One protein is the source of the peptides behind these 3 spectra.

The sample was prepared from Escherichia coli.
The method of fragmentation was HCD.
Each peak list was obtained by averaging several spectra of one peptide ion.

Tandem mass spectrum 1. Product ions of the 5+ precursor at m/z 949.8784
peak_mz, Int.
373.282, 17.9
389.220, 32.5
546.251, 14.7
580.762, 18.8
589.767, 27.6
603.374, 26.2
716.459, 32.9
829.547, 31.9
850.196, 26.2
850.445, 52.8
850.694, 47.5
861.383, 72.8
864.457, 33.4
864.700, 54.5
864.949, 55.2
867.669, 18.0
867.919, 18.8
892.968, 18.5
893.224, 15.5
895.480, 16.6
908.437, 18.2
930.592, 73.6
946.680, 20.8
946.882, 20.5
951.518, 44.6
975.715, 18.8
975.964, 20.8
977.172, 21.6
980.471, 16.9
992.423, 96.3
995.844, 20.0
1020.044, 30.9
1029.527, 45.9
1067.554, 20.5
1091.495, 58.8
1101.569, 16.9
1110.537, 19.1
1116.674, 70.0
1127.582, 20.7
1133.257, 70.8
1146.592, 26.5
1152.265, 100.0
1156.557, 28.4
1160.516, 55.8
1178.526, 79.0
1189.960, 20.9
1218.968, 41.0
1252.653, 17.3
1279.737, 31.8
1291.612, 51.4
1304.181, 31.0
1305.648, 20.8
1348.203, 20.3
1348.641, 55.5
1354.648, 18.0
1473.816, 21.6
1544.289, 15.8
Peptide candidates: {"KPYPEMDMVSIGPTITGPHSPDEQVHIESVGHYWTLLTELLK": "99%"}
What each peak is: 373.282 = y3 | 389.220 = b3 | 546.251 = b9^2+ | 580.762 = b10-H2O^2+ | 589.767 = b10^2+ | 603.374 = y5 | 716.459 = y6 | 829.547 = y7 | 861.383 = b7 | 930.592 = y8 | 951.518 = y16^2+ | 992.423 = b8 | 995.844 = y26^3+ | 1091.495 = b9 | 1110.537 = b31^3+ | 1116.674 = y9 | 1133.257 = y30^3+ | 1152.265 = y31^3+ | 1160.516 = b10-H2O | 1178.526 = b10 | 1189.960 = y32^3+ | 1218.968 = y33^3+ | 1279.737 = y10 | 1291.612 = b11 | 1304.181 = y22^2+ | 1348.641 = b12 | 1473.816 = y12

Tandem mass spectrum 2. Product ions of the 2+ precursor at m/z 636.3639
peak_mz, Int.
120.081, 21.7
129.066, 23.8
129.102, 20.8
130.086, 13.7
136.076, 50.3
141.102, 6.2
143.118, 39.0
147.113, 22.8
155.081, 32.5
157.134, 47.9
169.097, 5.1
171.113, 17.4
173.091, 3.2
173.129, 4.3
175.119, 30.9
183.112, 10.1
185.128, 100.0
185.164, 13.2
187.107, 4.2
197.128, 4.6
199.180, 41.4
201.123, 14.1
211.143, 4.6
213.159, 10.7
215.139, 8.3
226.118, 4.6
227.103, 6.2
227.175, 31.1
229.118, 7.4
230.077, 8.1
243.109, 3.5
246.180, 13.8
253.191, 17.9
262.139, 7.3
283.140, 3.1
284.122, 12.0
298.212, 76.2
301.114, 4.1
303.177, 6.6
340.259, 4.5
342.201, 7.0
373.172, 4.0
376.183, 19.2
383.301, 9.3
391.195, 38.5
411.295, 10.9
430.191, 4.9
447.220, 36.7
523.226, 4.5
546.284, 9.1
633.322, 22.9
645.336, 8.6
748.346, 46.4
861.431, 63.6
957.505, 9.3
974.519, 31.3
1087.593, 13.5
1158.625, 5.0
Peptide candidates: {"LALLLDSVANDK": "99%"}
What each peak is: 129.102 = y1-H2O | 130.086 = y1-NH3 | 143.118 = int VA-CO | 147.113 = y1 | 157.134 = a2 | 169.097 = int SV-H2O | 171.113 = int VA | 185.128 = b2 | 187.107 = int SV | 199.180 = int LL-CO | 201.123 = int LD-CO | 227.175 = int LL | 229.118 = int LD | 230.077 = int ND | 262.139 = y2 | 298.212 = b3 | 301.114 = int AND | 340.259 = int LLL | 342.201 = int LLD | 373.172 = int DSVA | 376.183 = y3 | 383.301 = a4 | 411.295 = b4 | 430.191 = y4-NH3 | 447.220 = y4 | 546.284 = y5 | 633.322 = y6 | 748.346 = y7 | 861.431 = y8 | 974.519 = y9 | 1087.593 = y10 | 1158.625 = y11

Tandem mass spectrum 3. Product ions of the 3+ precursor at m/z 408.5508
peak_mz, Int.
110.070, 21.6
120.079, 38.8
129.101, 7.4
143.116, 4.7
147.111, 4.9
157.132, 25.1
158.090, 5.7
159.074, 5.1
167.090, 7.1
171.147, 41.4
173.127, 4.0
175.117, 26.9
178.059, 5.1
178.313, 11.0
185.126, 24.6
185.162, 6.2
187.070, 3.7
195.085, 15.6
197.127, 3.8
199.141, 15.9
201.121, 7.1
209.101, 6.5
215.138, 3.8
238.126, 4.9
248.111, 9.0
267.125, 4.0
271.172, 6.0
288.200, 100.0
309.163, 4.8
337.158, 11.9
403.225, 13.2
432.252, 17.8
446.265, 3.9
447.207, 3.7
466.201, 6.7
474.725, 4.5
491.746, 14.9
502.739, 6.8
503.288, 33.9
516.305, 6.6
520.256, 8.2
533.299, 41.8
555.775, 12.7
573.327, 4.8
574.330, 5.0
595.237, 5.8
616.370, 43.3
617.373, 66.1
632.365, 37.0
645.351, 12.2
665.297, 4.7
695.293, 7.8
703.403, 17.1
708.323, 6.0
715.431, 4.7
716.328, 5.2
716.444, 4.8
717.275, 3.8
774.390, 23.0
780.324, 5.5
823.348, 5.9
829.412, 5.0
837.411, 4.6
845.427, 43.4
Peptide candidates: {"LAGHAEELDLR": "99%"}
What each peak is: 110.070 = H immonium | 157.132 = a2 | 158.090 = y1-NH3 | 175.117 = y1 | 185.126 = b2 | 271.172 = y2-NH3 | 288.200 = y2 | 337.158 = int AGHA | 403.225 = y3 | 491.746 = y8^2+ | 516.305 = y4 | 520.256 = y9^2+ | 555.775 = y10^2+ | 645.351 = y5 | 708.323 = b7 | 774.390 = y6 | 845.427 = y7

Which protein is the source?
Cytosol non-specific dipeptidase (pepD, P15288).

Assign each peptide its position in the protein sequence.
LAGHAEELDLR (235-245), LALLLDSVANDK (298-309), KPYPEMDMVSIGPTITGPHSPDEQVHIESVGHYWTLLTELLK (439-480).

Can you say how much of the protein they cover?
Coverage by residue: 65 of 485 (13%).